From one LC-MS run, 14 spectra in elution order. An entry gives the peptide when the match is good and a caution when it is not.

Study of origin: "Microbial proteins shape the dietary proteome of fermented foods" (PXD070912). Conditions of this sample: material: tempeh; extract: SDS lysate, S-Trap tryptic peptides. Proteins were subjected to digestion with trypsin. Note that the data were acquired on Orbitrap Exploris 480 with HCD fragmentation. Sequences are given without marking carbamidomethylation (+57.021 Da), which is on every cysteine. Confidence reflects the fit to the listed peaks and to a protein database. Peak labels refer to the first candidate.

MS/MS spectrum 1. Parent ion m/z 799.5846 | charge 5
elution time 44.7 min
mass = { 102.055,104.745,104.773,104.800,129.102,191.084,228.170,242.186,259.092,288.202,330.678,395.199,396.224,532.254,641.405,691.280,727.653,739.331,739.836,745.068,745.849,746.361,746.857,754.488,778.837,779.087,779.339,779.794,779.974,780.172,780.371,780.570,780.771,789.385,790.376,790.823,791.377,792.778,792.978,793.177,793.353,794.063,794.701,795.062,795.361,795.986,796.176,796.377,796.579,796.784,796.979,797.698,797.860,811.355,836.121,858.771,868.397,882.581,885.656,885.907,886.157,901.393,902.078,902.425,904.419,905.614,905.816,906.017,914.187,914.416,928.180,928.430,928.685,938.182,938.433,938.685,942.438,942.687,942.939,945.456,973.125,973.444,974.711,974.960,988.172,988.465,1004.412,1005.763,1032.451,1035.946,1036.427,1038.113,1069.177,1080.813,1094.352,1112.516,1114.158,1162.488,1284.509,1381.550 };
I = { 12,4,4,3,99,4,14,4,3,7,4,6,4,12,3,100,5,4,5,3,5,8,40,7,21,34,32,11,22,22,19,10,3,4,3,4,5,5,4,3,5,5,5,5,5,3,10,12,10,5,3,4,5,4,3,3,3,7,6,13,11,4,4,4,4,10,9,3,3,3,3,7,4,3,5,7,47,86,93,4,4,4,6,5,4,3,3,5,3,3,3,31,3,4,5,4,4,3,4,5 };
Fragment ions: y4 (532.254), y5(2+) (330.678), y6 (789.385), y6(2+) (395.199), y7 (904.419), y9 (1162.488), y21(3+) (901.393), y24(3+) (1005.763), y25(3+) (1038.113), y26(3+) (1080.813), b2 (228.170), b7 (641.405), b8 (754.488), b9 (882.581), b23(3+) (858.771), b28(3+) (1069.177), y1-H2O (129.102), prec-H2O(5+) (795.986), prec-NH3(5+) (796.176), imm E (102.055), prec-NH3(5+) M+1 (796.377), prec-NH3(5+) M+2 (796.579), prec-NH3(5+) M+3 (796.784)
Proposed peptide: VKGGLSVIKPPTDEQQQRPQEEEEEEEDEKPQCK
Estimated confidence: 0.90
Next best: n/a
Explained intensity: 24%

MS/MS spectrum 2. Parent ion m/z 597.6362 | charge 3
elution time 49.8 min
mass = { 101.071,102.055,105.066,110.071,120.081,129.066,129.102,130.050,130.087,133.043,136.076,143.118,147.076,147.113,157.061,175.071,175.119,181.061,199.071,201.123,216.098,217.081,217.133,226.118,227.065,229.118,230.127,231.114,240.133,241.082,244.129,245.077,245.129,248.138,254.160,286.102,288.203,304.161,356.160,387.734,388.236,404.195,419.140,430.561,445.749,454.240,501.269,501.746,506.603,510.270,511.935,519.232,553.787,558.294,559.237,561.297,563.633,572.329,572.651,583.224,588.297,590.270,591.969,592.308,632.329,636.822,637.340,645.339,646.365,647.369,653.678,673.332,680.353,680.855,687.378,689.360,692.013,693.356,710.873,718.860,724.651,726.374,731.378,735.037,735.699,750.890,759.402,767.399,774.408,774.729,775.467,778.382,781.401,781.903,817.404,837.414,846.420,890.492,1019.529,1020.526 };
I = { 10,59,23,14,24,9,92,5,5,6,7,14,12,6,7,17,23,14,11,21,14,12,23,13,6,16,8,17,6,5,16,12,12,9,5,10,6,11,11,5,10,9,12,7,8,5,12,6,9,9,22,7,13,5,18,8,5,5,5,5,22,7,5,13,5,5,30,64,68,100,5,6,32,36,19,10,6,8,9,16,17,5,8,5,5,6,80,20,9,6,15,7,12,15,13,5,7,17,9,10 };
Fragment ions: y1 (175.119), y2 (288.203), y7 (687.378), y10(2+) (501.269), y12(2+) (632.329), y13(2+) (680.855), y14(2+) (731.378), y15(2+) (781.903), y16(2+) (846.420), b2 (229.118), y16-H2O(2+) (837.414), a2 (201.123), prec-NH3(3+) (591.969), imm E (102.055), imm F (120.081)
Proposed peptide: VETTPFDGQ(deam)KPGTSGLR
Estimated confidence: 0.80
Next best: n/a

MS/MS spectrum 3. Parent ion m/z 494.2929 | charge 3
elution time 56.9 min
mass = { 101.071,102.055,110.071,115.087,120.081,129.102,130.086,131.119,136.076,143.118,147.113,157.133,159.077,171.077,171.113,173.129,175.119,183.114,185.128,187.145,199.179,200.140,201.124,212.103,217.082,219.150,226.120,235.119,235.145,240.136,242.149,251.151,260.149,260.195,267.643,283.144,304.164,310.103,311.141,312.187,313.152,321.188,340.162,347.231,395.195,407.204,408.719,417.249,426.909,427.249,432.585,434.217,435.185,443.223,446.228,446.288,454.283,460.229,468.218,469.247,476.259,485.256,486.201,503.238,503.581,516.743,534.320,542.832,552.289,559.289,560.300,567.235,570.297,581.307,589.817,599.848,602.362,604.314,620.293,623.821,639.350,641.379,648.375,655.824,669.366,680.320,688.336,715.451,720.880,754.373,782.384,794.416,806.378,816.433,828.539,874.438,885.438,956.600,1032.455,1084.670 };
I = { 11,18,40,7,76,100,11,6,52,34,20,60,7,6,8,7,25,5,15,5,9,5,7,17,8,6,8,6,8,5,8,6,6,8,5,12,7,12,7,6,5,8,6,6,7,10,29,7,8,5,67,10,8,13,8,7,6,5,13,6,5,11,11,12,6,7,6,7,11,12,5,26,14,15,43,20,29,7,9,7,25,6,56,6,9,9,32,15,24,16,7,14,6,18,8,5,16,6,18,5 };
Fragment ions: y1 (175.119), y2 (304.164), y3 (417.249), y5 (602.362), y6 (715.451), y7 (828.539), y8 (956.600), y9 (1084.670), y9(2+) (542.832), y10(2+) (599.848), y11(2+) (648.375), b2 (185.128), y9-NH3(2+) (534.320), a2 (157.133), imm Q (101.071), imm E (102.055)
Proposed peptide: AIPNQQIIGKLER picked at isotope +1
Estimated confidence: 0.99
Next best: n/a
Explained intensity: 20%

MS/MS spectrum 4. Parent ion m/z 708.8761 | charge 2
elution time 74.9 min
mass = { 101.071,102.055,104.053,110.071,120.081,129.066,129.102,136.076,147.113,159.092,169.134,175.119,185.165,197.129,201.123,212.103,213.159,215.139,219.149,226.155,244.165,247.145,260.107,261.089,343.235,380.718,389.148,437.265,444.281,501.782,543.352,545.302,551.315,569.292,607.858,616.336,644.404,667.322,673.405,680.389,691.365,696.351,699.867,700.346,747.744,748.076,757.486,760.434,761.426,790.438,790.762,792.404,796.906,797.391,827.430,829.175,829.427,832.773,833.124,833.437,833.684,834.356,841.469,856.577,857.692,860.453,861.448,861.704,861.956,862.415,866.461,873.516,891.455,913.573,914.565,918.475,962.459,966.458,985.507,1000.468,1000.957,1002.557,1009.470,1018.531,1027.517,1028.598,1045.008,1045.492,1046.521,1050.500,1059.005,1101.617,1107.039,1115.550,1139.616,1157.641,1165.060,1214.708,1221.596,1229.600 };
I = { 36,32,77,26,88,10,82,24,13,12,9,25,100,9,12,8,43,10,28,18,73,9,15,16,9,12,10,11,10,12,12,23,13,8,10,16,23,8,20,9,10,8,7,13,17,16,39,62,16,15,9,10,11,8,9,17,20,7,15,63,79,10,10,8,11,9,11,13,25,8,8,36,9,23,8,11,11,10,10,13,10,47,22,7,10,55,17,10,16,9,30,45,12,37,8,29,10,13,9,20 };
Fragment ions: y1 (147.113), y2 (244.165), y3 (343.235), y4 (444.281), y5 (543.352), y6 (644.404), y7 (757.486), y9 (913.573), y10 (1028.598), y11 (1157.641), b2 (129.066), b3 (260.107), b4 (389.148), y1-H2O (129.102), y2-H2O (226.155), y11-H2O (1139.616), a2 (101.071), prec-H2O(2+) (699.867), imm E (102.055), imm M (104.053)
Proposed peptide: AGMEN(deam)GVLTVTVPK
Estimated confidence: 0.99
Next best: n/a
Explained intensity: 28%

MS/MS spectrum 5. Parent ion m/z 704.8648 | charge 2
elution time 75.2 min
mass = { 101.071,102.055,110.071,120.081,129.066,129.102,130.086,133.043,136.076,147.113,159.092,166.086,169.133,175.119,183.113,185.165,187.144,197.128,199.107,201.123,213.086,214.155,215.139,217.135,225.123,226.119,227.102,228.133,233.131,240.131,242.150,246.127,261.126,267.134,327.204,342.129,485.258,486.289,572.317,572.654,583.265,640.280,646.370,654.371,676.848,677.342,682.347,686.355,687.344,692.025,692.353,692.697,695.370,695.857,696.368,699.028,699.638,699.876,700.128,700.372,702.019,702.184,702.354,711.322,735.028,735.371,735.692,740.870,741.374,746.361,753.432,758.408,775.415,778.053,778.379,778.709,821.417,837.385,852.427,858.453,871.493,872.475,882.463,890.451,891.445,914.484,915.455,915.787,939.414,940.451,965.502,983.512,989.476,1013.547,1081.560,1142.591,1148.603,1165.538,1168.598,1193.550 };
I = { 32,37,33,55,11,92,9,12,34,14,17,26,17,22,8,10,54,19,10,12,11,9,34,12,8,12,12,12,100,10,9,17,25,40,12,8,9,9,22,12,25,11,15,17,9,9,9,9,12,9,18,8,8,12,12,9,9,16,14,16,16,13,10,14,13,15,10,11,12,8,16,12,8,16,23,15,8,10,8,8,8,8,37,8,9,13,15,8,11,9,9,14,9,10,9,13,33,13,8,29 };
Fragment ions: y1 (166.086), y2 (267.134), y10 (1148.603), b2 (261.126), b8 (914.484), b9 (1013.547), b10 (1142.591), b2-CH4SO (197.128), a2 (233.131), prec-H2O(2+) (695.857), imm E (102.055), imm F (120.081)
Proposed peptide: M(ox)IPTKPMVVETF
Estimated confidence: 0.55
Next best: n/a

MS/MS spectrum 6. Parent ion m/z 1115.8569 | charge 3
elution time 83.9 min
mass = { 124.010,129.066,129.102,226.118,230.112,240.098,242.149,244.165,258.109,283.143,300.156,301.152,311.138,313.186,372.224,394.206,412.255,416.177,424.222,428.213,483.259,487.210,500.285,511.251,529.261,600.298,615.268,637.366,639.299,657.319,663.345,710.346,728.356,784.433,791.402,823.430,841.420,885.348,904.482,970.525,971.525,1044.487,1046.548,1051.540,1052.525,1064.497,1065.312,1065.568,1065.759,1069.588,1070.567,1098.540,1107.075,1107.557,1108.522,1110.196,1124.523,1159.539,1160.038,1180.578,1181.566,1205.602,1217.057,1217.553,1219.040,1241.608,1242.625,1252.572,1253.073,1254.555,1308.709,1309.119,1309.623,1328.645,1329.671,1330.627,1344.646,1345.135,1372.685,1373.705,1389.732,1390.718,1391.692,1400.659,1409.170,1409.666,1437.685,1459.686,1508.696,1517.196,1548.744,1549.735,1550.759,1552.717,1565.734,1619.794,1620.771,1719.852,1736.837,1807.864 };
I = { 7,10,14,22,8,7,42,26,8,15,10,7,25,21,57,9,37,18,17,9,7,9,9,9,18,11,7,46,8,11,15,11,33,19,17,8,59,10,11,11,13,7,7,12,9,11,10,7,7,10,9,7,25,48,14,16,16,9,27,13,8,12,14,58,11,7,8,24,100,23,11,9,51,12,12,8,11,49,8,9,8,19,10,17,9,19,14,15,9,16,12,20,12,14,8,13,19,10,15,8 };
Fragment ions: nothing assigned
Proposed peptide: unknown

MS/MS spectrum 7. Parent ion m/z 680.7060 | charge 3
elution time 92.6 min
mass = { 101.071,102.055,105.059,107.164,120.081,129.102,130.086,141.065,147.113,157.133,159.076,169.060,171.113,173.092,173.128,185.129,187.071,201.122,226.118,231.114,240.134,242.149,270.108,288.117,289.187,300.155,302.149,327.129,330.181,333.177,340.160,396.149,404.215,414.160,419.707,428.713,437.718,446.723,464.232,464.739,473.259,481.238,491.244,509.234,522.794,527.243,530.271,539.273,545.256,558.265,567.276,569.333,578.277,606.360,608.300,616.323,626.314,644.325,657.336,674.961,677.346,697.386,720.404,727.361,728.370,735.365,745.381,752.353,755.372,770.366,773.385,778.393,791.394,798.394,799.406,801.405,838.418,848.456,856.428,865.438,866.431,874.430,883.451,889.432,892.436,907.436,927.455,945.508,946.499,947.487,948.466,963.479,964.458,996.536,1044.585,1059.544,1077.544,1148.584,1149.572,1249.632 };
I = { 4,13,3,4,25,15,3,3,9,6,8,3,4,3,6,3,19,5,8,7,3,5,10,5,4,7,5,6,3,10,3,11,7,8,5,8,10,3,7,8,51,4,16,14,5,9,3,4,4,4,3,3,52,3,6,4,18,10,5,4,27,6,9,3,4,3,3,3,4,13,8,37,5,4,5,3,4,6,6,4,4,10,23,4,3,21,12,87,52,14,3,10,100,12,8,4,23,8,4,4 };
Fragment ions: y1 (147.113), y3 (289.187), y6 (606.360), y7 (720.404), y8 (848.456), y9 (945.508), y9(2+) (473.259), y10 (1044.585), y10(2+) (522.794), b2 (187.071), b3 (300.155), b8 (770.366), b9 (883.451), b10 (996.536), y1-H2O (129.102), y1-NH3 (130.086), y2-NH3 (201.122), b2-H2O (169.060), b8-H2O (752.353), b9-H2O (865.438), b9-NH3 (866.431), a2 (159.076), int(AVA) (242.149), int(PQN) (340.160), int(PQNFA) (558.265), int(PQNFAV) (657.336), imm Q (101.071), imm E (102.055), imm F (120.081)
Proposed peptide: GELQEGGVLIVPQNFAVAAK
Estimated confidence: 0.99
Next best: n/a
Explained intensity: 34%

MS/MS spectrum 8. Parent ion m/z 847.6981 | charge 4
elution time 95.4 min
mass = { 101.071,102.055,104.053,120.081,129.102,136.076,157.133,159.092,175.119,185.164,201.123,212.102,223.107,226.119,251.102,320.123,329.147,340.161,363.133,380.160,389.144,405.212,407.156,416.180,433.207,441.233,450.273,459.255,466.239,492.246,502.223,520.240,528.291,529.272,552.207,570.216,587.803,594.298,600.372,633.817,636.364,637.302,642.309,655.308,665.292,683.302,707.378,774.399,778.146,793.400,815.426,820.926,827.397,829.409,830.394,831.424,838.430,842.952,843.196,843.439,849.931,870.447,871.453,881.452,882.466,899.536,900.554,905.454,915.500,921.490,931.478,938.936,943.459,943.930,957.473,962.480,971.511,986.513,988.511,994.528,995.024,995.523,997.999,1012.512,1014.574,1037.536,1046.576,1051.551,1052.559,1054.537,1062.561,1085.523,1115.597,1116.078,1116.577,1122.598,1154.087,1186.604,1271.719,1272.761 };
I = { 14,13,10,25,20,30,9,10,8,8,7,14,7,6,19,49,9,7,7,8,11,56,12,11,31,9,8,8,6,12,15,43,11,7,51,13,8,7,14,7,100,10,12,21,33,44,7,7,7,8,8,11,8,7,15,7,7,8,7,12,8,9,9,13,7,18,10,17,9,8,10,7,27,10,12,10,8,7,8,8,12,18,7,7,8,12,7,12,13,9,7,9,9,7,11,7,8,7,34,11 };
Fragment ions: y5 (459.255), y8 (774.399), y16(2+) (820.926), y17(2+) (870.447), y19(2+) (971.511), y23(2+) (1186.604), b8 (915.500), b9 (1014.574), b24(3+) (871.453), b28(3+) (995.523), y1-H2O (129.102), y2-NH3 (201.123), b15-NH3(2+) (815.426), a2 (185.164), prec-NH3(4+) (842.952), imm Q (101.071), imm E (102.055), imm M (104.053), imm F (120.081), prec-NH3(4+) M+1 (843.196)
Proposed peptide: VINDRFGIVEGLMTTVHSITATQKTVDGPSAK picked at isotope +2
Estimated confidence: 0.45
Next best: n/a

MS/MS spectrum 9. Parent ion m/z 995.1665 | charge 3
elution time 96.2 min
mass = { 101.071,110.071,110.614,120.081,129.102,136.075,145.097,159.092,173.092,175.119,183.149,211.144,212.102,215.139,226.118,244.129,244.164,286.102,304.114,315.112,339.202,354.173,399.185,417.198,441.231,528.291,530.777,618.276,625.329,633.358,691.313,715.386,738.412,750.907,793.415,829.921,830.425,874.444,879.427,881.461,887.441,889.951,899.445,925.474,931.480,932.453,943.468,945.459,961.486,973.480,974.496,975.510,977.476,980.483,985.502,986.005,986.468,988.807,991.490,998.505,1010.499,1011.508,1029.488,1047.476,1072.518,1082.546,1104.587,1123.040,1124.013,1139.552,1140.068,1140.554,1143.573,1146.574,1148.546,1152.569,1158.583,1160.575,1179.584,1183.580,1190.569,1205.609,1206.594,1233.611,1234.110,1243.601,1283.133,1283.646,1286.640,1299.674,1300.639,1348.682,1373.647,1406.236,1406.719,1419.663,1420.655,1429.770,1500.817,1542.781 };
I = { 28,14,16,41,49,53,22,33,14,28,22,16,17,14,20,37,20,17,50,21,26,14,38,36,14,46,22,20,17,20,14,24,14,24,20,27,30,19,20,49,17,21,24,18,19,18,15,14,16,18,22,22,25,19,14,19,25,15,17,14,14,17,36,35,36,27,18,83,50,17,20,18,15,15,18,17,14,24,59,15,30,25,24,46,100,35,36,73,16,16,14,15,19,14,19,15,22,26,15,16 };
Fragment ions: y2 (244.164), y9 (1104.587), y12 (1429.770), y12(2+) (715.386), y13 (1500.817), y13(2+) (750.907), y15(2+) (889.951), y18(2+) (1072.518), y19(2+) (1123.040), y20(2+) (1179.584), y21(2+) (1243.601), y23(2+) (1348.682), b2 (173.092), b7 (625.329), b8 (738.412), y1-H2O (129.102), b3-H2O (212.102), a2 (145.097), prec-H2O(3+) (988.807), int(PLQ) (339.202), int(PIDEY) (618.276), imm Q (101.071), imm Y (136.075)
Proposed peptide: TAGGPLQITSYDYDAPIDEYGLLREPK picked at isotope +1
Estimated confidence: 0.90
Next best: n/a
Explained intensity: 26%

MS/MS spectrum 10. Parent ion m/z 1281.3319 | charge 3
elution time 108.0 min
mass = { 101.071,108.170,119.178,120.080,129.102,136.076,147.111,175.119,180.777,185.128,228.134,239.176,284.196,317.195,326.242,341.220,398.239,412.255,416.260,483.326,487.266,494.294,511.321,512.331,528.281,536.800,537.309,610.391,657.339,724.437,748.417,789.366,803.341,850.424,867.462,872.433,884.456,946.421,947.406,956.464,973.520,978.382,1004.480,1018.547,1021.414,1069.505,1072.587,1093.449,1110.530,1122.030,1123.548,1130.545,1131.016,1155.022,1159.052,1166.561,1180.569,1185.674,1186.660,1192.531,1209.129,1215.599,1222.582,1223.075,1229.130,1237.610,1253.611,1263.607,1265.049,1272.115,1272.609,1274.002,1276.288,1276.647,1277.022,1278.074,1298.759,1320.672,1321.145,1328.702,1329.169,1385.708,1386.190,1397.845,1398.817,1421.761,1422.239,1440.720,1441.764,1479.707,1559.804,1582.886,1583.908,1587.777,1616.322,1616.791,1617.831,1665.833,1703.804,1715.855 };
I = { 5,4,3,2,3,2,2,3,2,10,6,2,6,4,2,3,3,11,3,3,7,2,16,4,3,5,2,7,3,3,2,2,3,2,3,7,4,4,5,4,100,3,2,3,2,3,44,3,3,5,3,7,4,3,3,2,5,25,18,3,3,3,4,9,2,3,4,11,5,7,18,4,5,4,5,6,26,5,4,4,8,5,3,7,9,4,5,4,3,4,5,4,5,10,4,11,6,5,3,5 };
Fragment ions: y1 (175.119), y3 (317.195), y4 (416.260), y7 (748.417), y9 (973.520), y9(2+) (487.266), y10 (1072.587), y10(2+) (536.800), y11 (1185.674), y12 (1298.759), y13 (1397.845), y15 (1582.886), y26(2+) (1422.239), y29(2+) (1616.791), y31(2+) (1715.855), b2 (185.128), b3 (284.196), b4 (412.255), b5 (511.321), b6 (610.391), b7 (724.437), b8 (884.456), b13 (1440.720), b14 (1587.777), b20(2+) (1130.545), b21(2+) (1159.052), b22(2+) (1223.075), b23(2+) (1272.609), b24(2+) (1329.169), b25(2+) (1385.708), y10-NH3(2+) (528.281), y24-NH3(2+) (1320.672), b5-NH3 (494.294), b20-NH3(2+) (1122.030), b23-H2O(2+) (1263.607), a5 (483.326), a14 (1559.804), int(VQ) (228.134), int(VLI) (326.242), int(LVQ) (341.220), int(GQVL) (398.239), int(PQNFAV) (657.339), imm Q (101.071), imm F (120.080)
Proposed peptide: ALVQVVNCN(deam)GERVFDGELQ(deam)EGQVLIVPQNFAVAAR
Estimated confidence: 0.40
Next best: ALVQVVNCN(deam)GERVFDGELQEGQVLIVPQNFAVAAR picked at isotope +1 - 0.25; ALVQVVNCN(deam)GERVFDGELQEGQ(deam)VLIVPQNFAVAAR - 0.15

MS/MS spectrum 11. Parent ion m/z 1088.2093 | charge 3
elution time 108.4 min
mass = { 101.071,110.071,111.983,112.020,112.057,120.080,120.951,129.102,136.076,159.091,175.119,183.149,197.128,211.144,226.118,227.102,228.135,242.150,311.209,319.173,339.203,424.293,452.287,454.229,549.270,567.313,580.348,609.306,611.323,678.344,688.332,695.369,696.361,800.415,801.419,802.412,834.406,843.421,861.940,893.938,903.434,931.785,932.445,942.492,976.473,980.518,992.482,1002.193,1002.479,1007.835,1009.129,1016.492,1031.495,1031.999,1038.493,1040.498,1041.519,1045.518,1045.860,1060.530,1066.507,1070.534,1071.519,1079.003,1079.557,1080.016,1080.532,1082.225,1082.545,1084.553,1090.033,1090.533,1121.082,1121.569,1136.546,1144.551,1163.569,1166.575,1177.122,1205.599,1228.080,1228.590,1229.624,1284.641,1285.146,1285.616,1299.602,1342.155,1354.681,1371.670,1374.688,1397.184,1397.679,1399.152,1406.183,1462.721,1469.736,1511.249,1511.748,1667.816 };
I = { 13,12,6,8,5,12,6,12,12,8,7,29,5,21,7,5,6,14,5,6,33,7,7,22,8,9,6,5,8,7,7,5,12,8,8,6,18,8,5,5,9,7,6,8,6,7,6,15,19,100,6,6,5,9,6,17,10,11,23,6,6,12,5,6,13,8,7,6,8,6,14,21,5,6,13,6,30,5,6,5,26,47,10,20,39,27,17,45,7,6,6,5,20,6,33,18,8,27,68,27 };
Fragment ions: nothing assigned
Proposed peptide: no reliable match

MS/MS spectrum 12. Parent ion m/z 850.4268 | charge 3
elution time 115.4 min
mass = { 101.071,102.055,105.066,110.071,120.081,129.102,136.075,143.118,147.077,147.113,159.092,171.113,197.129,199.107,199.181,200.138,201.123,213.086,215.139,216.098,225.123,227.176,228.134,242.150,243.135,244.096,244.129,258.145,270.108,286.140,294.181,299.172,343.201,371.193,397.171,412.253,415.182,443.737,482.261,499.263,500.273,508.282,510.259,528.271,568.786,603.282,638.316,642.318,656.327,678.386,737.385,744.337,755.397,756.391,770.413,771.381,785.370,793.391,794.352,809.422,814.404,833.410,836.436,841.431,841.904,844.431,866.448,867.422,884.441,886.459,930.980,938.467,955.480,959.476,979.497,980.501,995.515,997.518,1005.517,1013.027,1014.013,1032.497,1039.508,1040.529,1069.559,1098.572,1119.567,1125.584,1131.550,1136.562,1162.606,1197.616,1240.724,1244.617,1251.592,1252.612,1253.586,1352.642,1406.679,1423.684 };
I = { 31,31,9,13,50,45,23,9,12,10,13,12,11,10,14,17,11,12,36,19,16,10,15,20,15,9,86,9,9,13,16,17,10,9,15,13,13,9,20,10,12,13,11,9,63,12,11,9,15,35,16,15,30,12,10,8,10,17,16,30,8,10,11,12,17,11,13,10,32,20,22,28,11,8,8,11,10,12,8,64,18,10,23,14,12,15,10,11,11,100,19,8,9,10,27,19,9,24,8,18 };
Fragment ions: y1 (147.113), y2 (294.181), y3(2+) (197.129), y4 (508.282), y6 (678.386), y7 (809.422), y8 (938.467), y9 (1039.508), y10 (1136.562), y10(2+) (568.786), y11 (1251.592), y12 (1352.642), y13 (1423.684), b2 (243.135), b4 (415.182), b5 (528.271), b6 (656.327), b7 (755.397), b8 (884.441), b9 (997.518), b10 (1125.584), y1-H2O (129.102), b2-H2O (225.123), b4-H2O (397.171), b5-H2O (510.259), b6-H2O (638.316), b7-H2O (737.385), b8-NH3 (867.422), b9-H2O (979.497), b9-NH3 (980.501), a1 (102.055), a2 (215.139), a5 (500.273), int(GI-CO) (143.118), int(GI) (171.113), int(PT) (199.107), int(QV-CO) (200.138), int(DP) (213.086), int(QV) (228.134), int(IQ) (242.150), int(LDG) (286.140), int(GIQ) (299.172), int(ELQ) (371.193), imm Q (101.071), imm F (120.081)
Proposed peptide: ELDGIQVELQATDPTEMGLDVFK picked at isotope +1
Estimated confidence: 0.99
Next best: n/a
Explained intensity: 55%

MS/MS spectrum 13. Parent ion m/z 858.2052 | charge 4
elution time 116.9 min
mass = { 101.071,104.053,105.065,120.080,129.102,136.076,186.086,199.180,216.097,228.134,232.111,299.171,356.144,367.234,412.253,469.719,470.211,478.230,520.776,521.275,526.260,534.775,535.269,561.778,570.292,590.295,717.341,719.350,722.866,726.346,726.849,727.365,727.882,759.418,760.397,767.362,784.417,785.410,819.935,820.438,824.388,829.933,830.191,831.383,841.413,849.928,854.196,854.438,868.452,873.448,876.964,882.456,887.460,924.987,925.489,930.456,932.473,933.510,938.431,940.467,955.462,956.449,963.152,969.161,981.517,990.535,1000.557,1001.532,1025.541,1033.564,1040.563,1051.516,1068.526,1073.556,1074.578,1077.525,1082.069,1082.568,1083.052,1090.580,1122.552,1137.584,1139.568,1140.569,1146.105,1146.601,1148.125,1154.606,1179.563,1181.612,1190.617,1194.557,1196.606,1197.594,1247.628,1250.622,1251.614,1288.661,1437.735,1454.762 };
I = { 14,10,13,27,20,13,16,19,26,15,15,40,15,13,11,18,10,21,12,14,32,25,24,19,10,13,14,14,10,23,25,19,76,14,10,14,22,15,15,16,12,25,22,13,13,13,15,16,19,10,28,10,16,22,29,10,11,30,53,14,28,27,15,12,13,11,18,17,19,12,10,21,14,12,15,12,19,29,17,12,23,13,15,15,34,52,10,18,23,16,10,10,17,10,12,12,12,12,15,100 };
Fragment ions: nothing assigned
Proposed peptide: unidentified

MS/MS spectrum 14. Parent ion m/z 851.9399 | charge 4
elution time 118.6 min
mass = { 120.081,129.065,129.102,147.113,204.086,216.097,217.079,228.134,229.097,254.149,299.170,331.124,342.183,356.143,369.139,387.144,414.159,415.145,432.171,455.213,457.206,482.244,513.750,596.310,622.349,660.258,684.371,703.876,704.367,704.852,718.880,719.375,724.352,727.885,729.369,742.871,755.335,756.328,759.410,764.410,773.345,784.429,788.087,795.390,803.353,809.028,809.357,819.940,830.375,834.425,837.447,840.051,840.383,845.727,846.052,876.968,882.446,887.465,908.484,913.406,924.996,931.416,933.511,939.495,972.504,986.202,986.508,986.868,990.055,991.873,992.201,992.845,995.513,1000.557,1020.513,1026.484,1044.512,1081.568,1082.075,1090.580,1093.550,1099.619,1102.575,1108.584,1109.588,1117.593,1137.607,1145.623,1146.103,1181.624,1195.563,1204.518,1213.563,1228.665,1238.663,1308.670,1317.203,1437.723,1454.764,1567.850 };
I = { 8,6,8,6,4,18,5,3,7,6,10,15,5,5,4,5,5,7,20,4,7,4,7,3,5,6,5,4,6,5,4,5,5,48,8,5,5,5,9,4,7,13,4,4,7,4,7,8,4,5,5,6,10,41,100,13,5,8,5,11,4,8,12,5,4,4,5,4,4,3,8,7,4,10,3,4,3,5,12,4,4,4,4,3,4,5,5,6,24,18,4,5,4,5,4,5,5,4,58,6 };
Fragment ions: y1 (147.113), y5 (622.349), y6 (759.410), y7 (887.465), y8 (1000.557), y9 (1099.619), y10 (1228.665), y12 (1454.764), y12(2+) (727.885), y13 (1567.850), y13(2+) (784.429), y14(2+) (819.940), y15(2+) (876.968), y16(2+) (933.511), y17(2+) (990.055), y19(2+) (1081.568), y21(2+) (1145.623), y28(3+) (991.873), b2 (216.097), b3 (331.124), b4 (432.171), b6 (660.258), b7 (773.345), b8 (830.375), b9 (931.416), b10 (1044.512), y1-H2O (129.102), y12-NH3 (1437.723), y12-H2O(2+) (718.880), y12-NH3(2+) (719.375), y16-NH3(2+) (924.996), y20-NH3(2+) (1108.584), b4-H2O (414.159), b4-NH3 (415.145), b7-H2O (755.335), b7-NH3 (756.328), b9-H2O (913.406), b10-H2O (1026.484), int(AG) (129.065), int(LN) (228.134), int(LNA) (299.170), int(PMI) (342.183), int(PEE) (356.143), int(PEEV) (455.213), imm F (120.081), y28(3+) M+1 (992.201)
Proposed peptide: TNDTPMIGTLAGANS(-h2o)LLNALPEEVIQHTFNLK
Estimated confidence: 0.75
Next best: TNDTPMIGT(-h2o)LAGANSLLNALPEEVIQHTFNLK - 0.10
Localization is not certain.